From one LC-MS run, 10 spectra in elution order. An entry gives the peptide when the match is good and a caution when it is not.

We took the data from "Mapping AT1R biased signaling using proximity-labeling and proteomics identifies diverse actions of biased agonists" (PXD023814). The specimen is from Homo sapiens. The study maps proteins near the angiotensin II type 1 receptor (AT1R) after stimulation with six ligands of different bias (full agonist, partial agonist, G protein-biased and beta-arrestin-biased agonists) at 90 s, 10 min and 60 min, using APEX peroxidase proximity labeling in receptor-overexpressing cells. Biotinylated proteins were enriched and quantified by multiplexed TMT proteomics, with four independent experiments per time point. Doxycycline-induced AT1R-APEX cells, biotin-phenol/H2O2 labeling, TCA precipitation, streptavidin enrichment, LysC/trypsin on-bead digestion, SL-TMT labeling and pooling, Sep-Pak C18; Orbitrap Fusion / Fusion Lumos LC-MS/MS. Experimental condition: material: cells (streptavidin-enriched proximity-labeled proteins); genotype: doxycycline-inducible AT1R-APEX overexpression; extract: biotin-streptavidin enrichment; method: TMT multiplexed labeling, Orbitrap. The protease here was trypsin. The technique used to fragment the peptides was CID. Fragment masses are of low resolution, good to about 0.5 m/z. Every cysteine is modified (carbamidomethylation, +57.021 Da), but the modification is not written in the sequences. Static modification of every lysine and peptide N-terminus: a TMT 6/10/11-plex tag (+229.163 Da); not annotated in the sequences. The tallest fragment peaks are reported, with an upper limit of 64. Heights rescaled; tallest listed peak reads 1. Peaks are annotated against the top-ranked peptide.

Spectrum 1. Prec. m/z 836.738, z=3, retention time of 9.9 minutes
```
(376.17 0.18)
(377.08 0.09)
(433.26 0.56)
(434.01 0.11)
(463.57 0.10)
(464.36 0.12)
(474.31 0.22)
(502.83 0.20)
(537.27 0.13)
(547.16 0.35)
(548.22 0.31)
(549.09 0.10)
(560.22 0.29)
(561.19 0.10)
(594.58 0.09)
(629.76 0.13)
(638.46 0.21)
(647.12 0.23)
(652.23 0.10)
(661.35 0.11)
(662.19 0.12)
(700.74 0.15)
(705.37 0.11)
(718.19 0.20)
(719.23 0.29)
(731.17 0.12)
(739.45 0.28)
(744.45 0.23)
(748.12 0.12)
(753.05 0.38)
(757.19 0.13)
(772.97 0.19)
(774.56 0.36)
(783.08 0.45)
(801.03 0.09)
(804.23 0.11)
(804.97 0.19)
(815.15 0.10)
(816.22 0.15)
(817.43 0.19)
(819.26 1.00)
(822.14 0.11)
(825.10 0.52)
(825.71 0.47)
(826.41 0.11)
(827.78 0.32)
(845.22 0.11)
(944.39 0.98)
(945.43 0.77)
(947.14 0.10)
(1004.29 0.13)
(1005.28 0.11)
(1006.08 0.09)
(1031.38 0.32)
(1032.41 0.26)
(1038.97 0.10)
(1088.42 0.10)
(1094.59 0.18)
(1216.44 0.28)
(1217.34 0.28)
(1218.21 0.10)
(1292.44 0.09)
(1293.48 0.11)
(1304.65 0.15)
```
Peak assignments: 376.17 y1 +K, 433.26 y2 +G, 662.19 y4 +NN[+0.9840], 719.23 y5 +G, 474.31 y7 2+ +NN, 1004.29 y8 +G, 502.83 y8 2+, 1292.44 y11 +SNS, 647.12 y11 2+, 739.45 y13 2+ +GQ, 783.08 y14 2+ +S, 845.22 b7, 944.39 b8 +V, 1031.38 b9 +S, 1088.42 b10 +G, 1216.44 b11 +Q, 652.23 b12 2+ +S, 753.05 b14 2+ +NS, 1032.41 b9 M+1
Interpretation: GPSGTDTVSGQSNSGNNGNN[+0.9840]GK
P(correct): 50%
Competing matches: GPSGTDTVSGQSNSGNN[+0.9840]GNNGK (prob. 35%); GPSGTDTVSGQSNSGNNGN[+0.9840]NGK (prob. 10%)
Same sequence; the site is what is uncertain.

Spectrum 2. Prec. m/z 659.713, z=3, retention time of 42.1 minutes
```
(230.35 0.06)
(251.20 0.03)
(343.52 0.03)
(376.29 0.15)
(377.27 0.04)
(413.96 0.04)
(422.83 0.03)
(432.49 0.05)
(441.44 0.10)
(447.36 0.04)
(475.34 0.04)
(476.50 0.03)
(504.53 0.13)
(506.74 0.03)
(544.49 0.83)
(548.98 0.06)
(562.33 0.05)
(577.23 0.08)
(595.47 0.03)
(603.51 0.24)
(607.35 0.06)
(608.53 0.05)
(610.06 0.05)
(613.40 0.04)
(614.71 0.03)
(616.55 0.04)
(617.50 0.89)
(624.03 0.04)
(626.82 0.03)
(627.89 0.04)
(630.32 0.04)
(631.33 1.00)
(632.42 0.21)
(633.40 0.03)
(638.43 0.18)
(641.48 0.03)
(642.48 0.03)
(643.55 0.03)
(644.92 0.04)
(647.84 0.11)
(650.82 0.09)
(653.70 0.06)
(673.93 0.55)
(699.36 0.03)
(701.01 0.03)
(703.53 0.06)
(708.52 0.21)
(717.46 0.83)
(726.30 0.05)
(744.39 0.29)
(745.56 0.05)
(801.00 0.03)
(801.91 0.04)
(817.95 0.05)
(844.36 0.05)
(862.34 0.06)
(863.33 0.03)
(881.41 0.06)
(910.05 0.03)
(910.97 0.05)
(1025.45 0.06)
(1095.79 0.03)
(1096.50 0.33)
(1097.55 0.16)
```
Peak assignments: 376.29 y1 +K, 447.36 y2 +A, 544.49 y3 +P, 631.33 y4 +S, 744.39 y5 +L, 881.41 y6 +H, 441.44 y6 2+, 817.95 y13 2+, 577.23 b3 +IYA, 862.34 b6 +PST, 1025.45 b7 +Y, 1096.50 b8 +A, 617.50 b9 2+ +H, 673.93 b10 2+ +L, 717.46 b11 2+ +S, 613.40 y4-H2O, 844.36 b6-H2O, 708.52 b11-H2O 2+, 377.27 y1 M+1, 632.42 y4 M+1, 745.56 y5 M+1, 863.33 b6 M+1, 1097.55 b8 M+1
Interpretation: IYAPSTYAHLSPAK
P(correct): 99%
Competing matches: n/a

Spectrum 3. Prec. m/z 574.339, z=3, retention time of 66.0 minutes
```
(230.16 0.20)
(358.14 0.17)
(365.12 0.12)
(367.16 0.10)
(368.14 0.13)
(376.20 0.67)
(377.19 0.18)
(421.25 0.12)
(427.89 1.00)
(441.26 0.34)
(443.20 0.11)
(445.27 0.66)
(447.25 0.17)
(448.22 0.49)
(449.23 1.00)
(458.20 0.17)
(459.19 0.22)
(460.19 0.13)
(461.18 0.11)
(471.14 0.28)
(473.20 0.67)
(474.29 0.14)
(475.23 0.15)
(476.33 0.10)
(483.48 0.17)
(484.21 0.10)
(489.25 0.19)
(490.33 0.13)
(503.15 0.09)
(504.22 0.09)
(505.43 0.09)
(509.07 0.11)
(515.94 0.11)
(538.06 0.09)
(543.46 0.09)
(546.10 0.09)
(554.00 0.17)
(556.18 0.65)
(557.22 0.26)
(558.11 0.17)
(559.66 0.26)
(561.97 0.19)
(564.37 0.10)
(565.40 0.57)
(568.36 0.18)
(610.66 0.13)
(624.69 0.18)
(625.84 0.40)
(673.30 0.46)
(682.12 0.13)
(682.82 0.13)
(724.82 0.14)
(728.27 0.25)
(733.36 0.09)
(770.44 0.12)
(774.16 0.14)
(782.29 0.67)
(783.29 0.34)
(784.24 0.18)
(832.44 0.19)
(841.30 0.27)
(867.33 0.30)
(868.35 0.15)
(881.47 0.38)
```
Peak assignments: none
Interpretation: unassigned

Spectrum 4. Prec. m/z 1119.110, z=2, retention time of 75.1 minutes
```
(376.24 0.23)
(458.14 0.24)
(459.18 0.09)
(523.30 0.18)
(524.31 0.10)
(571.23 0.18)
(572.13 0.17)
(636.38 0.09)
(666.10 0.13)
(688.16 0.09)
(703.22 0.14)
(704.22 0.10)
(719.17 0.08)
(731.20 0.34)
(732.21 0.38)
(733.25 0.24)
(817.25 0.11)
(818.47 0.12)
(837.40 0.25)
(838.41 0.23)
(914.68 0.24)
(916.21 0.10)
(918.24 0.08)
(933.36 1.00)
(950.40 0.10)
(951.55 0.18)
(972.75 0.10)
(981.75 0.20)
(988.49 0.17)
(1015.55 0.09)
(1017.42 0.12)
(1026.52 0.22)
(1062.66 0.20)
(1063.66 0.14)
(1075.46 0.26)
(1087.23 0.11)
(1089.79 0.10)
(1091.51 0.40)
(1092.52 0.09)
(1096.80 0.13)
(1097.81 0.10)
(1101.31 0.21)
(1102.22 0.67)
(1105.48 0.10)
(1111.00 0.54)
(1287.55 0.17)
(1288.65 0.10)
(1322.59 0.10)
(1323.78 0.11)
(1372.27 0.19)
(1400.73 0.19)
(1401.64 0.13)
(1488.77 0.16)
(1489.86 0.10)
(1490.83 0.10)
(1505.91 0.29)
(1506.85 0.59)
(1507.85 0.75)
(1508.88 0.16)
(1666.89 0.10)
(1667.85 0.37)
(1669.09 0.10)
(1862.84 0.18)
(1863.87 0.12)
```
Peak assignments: 376.24 y1 +K, 523.30 y2 +F, 636.38 y3 +L, 837.40 y5 +SN, 950.40 y6 +I, 1322.59 y10, 1506.85 y12 +PS, 1666.89 y13 +C, 458.14 b2 +NN, 571.23 b3 +L, 731.20 b4 +C, 1287.55 b10, 1400.73 b11 +I, 1488.77 y12-H2O, 703.22 a4, 1111.00 parent-NH3 2+, 459.18 b2 M+1, 1288.65 b10 M+1, 1323.78 y10 M+1, 1401.64 b11 M+1, 1489.86 y12-H2O M+1
Interpretation: NNLCPSGSN[+0.9840]IISNLFK
P(correct): 85%
Competing matches: something else (prob. 15%)

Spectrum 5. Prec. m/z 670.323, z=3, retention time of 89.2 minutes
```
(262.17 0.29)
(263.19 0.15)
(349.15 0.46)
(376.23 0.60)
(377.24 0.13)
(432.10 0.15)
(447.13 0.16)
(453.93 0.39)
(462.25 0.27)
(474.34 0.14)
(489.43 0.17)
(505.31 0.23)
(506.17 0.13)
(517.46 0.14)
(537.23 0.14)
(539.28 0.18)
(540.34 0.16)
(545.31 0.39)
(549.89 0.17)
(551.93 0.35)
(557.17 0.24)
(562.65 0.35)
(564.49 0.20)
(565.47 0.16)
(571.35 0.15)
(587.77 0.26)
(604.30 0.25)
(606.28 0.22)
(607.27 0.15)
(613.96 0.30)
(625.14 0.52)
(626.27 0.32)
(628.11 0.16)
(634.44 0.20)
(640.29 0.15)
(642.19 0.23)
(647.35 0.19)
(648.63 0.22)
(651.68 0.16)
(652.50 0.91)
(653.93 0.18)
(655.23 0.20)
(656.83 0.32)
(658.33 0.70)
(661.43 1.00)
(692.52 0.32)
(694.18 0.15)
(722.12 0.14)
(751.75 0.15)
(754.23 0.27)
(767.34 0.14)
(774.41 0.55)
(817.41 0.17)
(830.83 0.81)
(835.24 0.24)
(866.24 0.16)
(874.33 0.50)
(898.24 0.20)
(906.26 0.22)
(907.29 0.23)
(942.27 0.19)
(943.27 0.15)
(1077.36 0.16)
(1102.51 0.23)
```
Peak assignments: 262.17 y2 +SR, 349.15 y3 +S, 462.25 y4 +L, 625.14 y5 +Y, 754.23 y6 +E, 942.27 y8 +GM, 1102.51 y9 +C, 551.93 y9 2+, 722.12 b4, 835.24 b5 +I, 906.26 b6 +A, 562.65 b8 2+ +CG, 628.11 b9 2+ +M, 692.52 b10 2+ +E, 830.83 b12 2+ +YL, 874.33 b13 2+ +S, 817.41 b5-H2O
Interpretation: FMVDIACGMEYLSSR as its M+1 isotope
P(correct): 99%
Competing matches: n/a

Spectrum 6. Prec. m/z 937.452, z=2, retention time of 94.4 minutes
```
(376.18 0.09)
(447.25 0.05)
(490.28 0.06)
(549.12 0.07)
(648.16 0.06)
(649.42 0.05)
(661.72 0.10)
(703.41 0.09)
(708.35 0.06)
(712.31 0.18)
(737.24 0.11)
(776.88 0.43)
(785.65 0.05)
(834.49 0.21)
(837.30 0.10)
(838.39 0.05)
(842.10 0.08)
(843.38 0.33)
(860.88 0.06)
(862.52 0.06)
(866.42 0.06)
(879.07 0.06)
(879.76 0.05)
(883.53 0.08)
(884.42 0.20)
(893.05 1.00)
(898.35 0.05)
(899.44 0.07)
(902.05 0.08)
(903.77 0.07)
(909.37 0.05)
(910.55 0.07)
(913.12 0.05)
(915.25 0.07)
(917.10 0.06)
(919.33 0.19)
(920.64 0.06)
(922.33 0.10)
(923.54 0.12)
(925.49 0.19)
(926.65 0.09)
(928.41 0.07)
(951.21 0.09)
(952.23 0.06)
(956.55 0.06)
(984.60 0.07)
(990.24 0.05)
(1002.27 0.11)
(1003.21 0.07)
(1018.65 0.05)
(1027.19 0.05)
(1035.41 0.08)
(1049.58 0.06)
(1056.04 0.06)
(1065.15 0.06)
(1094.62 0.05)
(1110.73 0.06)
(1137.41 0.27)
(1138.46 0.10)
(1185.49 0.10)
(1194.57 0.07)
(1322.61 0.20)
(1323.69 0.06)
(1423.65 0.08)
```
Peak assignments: 737.24 y8, 490.28 b2 +LF, 708.35 b4 +SM, 837.30 b5 +E, 951.21 b6 +N, 1137.41 b7 +W, 1194.57 b8 +G, 1322.61 b10 +GA, 1423.65 b11 +T, 549.12 a3, 923.54 y9 or a6, 928.41 parent-H2O 2+, 838.39 b5 M+1, 952.23 b6 M+1, 1138.46 b7 M+1, 1323.69 b10 M+1
Interpretation: LFSMENWGGATFDVA
P(correct): 90%
Competing matches: n/a

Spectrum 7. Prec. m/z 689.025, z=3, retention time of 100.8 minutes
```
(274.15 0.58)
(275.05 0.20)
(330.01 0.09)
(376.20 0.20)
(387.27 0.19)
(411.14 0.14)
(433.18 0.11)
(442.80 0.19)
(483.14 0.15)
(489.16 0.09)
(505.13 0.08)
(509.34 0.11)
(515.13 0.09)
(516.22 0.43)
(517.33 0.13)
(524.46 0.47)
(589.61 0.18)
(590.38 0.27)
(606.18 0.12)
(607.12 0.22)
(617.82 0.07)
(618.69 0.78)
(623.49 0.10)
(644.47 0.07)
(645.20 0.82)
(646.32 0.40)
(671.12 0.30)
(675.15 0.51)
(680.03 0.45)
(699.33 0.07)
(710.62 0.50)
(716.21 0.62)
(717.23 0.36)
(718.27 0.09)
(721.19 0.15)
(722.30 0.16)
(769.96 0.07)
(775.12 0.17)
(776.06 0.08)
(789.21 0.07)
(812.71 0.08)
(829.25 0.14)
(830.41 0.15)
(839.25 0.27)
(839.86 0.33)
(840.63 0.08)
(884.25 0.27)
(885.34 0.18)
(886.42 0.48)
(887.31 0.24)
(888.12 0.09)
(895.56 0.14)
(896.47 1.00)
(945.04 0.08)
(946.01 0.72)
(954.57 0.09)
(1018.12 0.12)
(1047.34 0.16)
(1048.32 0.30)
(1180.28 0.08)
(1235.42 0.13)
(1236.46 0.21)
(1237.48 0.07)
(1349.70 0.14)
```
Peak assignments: 274.15 y2 +VR, 387.27 y3 +L, 516.22 y4 +E, 645.20 y5 +E, 716.21 y6 +A, 829.25 y7 +L, 886.42 y8 +G, 509.34 y9 2+ +M, 722.30 b4, 1048.32 b6 +YY, 590.38 b7 2+ +M, 1236.46 b8 +G, 618.69 b8 2+, 1349.70 b9 +L, 675.15 b9 2+, 710.62 b10 2+ +A, 839.86 b12 2+ +EE, 896.47 b13 2+ +L, 946.01 b14 2+ +V, 699.33 y6-NH3, 517.33 y4 M+1, 646.32 y5 M+1, 717.23 y6 M+1, 887.31 y8 M+1, 1237.48 b8 M+1
Interpretation: YSLQ[+0.9840]YYMGLAEELVR
P(correct): 80%
Competing matches: something else (prob. 20%)

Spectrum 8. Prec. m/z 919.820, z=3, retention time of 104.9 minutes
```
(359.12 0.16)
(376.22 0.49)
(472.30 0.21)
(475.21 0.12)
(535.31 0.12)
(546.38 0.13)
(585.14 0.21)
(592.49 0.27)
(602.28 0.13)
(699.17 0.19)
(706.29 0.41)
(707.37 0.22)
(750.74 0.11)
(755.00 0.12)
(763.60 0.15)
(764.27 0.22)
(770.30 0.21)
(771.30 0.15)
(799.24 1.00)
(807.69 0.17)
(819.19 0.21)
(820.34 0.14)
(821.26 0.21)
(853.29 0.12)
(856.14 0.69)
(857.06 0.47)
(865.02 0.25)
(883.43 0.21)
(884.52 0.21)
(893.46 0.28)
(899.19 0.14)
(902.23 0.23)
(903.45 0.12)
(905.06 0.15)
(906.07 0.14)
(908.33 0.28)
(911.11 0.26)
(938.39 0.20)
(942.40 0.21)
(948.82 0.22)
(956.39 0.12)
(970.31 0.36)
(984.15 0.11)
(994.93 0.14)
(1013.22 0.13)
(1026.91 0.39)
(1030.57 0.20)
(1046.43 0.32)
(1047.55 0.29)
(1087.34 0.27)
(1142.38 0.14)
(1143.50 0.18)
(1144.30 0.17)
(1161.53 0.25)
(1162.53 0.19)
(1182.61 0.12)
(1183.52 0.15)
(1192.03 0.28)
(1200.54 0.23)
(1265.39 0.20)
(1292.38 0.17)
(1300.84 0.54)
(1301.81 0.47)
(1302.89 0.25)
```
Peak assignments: 376.22 y1 +K, 475.21 y2 +V, 546.38 y3 +A, 706.29 y4 +C, 1046.43 y7 +NLI, 1183.52 y8 +D[+21.9819], 764.27 y11 2+ +PMD, 821.26 y12 2+ +N, 938.39 y14 2+ +FS, 994.93 y15 2+ +L, 1087.34 y17 2+ +NA, 1143.50 y18 2+ +L, 1200.54 y19 2+ +L, 359.12 b1 +E, 472.30 b2 +L, 585.14 b3 +L, 699.17 b4 +N, 770.30 b5 +A, 883.43 b6 +L, 1030.57 b7 +F, 856.14 b13 2+, 970.31 b15 2+ +NL, 1026.91 b16 2+ +I, 1182.61 b19-H2O 2+, 707.37 y4 M+1
Interpretation: ELLNALFSNPMDDNLICAVK, carrying a sodium ion in place of a proton (+21.982 Da) at an undetermined site
P(correct): 90%
Competing matches: n/a

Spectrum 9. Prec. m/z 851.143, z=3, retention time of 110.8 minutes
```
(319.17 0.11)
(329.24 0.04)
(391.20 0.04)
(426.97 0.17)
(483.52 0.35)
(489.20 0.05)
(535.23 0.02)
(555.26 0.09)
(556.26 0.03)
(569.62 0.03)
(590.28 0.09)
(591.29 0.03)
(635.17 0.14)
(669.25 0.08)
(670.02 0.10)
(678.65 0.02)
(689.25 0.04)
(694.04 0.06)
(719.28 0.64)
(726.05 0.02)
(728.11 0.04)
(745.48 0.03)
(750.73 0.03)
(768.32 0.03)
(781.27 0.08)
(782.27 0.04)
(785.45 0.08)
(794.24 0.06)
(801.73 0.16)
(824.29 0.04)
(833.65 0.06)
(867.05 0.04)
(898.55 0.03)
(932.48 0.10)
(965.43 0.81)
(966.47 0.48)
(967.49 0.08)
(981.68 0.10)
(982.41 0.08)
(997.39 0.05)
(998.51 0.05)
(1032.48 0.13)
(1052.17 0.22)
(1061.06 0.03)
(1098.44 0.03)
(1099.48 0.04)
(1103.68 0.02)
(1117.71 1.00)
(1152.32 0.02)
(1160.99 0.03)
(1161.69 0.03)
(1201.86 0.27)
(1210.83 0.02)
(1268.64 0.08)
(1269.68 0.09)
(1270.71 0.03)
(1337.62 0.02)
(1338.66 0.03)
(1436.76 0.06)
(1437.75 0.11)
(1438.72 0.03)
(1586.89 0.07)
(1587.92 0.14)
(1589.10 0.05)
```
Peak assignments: 319.17 y3 +SVN, 489.20 y5 +GI, 590.28 y6 +T, 689.25 y7 +V, 329.24 b1 +V, 555.26 b3 +PE, 781.27 b5 +PE, 483.52 b7 2+ +AI, 694.04 b11 2+, 932.48 b15 2+, 981.68 b16 2+ +V, 1032.48 b17 2+ +T, 965.43 y9 or b7, 556.26 b3 M+1, 591.29 y6 M+1, 782.27 b5 M+1
Interpretation: VPEPEAIPPNILSYLVTGISVN
P(correct): 90%
Competing matches: n/a

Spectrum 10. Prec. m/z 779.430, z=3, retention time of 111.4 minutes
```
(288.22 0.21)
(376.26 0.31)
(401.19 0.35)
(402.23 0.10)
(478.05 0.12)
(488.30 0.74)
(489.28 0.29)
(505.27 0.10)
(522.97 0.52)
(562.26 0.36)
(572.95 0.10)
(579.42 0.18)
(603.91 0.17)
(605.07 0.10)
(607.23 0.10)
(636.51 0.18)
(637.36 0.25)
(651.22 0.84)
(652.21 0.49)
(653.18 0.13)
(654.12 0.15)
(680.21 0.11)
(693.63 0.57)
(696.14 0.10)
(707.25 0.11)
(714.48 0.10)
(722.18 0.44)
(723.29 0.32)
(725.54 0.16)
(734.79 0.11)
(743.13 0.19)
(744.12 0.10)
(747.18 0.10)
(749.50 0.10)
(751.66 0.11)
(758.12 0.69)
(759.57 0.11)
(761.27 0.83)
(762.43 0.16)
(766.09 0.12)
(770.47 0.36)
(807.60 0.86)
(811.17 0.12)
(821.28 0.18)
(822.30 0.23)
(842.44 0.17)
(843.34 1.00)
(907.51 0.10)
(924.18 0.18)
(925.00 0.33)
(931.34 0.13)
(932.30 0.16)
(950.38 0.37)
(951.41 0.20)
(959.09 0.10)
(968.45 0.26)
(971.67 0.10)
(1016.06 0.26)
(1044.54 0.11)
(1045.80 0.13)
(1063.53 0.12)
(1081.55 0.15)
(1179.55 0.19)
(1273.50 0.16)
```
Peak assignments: 288.22 y2 +LR, 401.19 y3 +L, 488.30 y4 +S, 651.22 y5 +Y, 722.18 y6 +A, 821.28 y7 +V, 950.38 y8 +E, 1063.53 y9 +I, 932.30 b6, 1273.50 b9 +LLD, 693.63 b10 2+ +I, 758.12 b11 2+ +E, 807.60 b12 2+ +V, 843.34 b13 2+ +A, 925.00 b14 2+ +Y, 968.45 b15 2+ +S, 1081.55 b17 2+ +LL, 749.50 b11-H2O 2+, 1016.06 b16-H2O 2+, 637.36 b9 2+ or y11-H2O 2+, 402.23 y3 M+1, 489.28 y4 M+1, 951.41 y8 M+1
Interpretation: VEMLDN[+0.9840]LLDIEVAYSLLR
P(correct): 35%
Competing matches: something else (prob. 65%)